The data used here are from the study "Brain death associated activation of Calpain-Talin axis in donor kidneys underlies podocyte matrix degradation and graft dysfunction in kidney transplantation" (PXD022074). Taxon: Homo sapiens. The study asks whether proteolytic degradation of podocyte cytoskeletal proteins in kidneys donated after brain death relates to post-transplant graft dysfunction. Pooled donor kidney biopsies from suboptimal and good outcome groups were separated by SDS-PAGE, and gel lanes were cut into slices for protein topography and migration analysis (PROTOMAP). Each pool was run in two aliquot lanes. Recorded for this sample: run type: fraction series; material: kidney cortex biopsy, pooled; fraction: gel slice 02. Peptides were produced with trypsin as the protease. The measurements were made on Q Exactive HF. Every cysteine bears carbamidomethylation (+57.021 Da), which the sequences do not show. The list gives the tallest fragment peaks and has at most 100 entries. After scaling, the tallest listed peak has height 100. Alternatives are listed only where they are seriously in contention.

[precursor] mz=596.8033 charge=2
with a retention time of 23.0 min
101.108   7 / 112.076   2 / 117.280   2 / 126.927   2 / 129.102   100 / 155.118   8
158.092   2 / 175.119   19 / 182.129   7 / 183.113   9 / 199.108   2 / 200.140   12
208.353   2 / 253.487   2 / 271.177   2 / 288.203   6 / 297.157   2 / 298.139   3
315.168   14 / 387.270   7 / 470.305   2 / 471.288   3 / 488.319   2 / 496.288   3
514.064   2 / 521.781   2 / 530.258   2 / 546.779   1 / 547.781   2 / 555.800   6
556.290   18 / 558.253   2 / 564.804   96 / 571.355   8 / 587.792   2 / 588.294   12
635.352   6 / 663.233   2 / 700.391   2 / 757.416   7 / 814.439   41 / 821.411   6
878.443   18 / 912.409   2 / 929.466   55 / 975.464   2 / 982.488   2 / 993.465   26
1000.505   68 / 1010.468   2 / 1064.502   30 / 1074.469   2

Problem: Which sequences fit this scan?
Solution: KADGGEM(ox)TVIR
Confidence: 99%
Other contenders: -

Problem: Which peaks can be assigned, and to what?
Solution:
y1: 175.119
y2: 288.203
y3: 387.270
y4: 488.319
y5: 635.352
y7: 821.411
y8: 878.443
y9: 993.465
y10: 1064.502
b2: 200.140
b3: 315.168
b6: 558.253
y1-NH3: 158.092
y2-NH3: 271.177
y4-H2O: 470.305
y4-NH3: 471.288
y5-CH4SO: 571.355
y7-CH4SO: 757.416
y8-CH4SO: 814.439
y9-CH4SO: 929.466
y9-H2O: 975.464
y10-CH4SO: 1000.505
b2-H2O: 182.129
b2-NH3: 183.113
b3-H2O: 297.157
b3-NH3: 298.139
a1: 101.108
a6: 530.258
precursor-CH4SO^2: 564.804
precursor-H2O^2: 587.792
precursor-NH3^2: 588.294